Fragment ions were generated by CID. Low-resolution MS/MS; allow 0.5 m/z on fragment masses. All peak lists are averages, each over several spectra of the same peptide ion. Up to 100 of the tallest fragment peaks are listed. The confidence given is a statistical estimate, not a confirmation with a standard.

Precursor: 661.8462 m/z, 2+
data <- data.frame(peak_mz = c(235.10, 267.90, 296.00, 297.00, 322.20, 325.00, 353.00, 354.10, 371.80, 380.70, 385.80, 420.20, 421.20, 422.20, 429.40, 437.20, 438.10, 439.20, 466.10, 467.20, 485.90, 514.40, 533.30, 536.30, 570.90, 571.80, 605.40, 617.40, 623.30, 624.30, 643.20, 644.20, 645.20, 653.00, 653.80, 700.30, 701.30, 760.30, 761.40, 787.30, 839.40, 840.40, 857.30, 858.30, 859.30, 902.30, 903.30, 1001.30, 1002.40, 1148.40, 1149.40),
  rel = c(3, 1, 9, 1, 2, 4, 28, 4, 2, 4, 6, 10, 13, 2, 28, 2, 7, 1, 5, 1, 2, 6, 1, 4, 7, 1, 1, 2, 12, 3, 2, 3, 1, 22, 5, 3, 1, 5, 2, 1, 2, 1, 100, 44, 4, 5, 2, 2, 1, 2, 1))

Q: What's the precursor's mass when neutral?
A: Subtract 1.00728 from the m/z and multiply the result by 2: 1321.678 Da.

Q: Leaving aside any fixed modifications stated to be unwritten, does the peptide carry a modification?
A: Yes, the peptide has cyclisation to pyroglutamate on E1.

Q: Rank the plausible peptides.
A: E[Glu->pyro-Glu]ALGLPHSDVFR 99%

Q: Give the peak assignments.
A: 296.00 is b3, 322.20 is y2, 325.00 is a4, 353.00 is b4, 354.10 is b4 iso1, 380.70 is y6++, 420.20 is y7-H2O++, 421.20 is y3, 422.20 is y3 iso1, 429.40 is y7++, 438.10 is a5, 466.10 is b5, 467.20 is b5 iso1, 514.40 is y9++, 536.30 is y4, 570.90 is y10++, 623.30 is y5, 624.30 is y5 iso1, 653.00 is parent-H2O++, 700.30 is b7, 701.30 is b7 iso1, 760.30 is y6, 761.40 is y6 iso1, 839.40 is y7-H2O, 857.30 is y7, 858.30 is y7 iso1, 902.30 is b9, 903.30 is b9 iso1, 1001.30 is b10, 1002.40 is b10 iso1

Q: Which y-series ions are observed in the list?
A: y2, y3, y4, y5, y6, y7, y9 and y10.

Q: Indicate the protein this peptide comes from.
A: Aconitate hydratase B (acnB, P36683), residues 359 to 370.

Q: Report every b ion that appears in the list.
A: b3, b4, b5, b7, b9 and b10.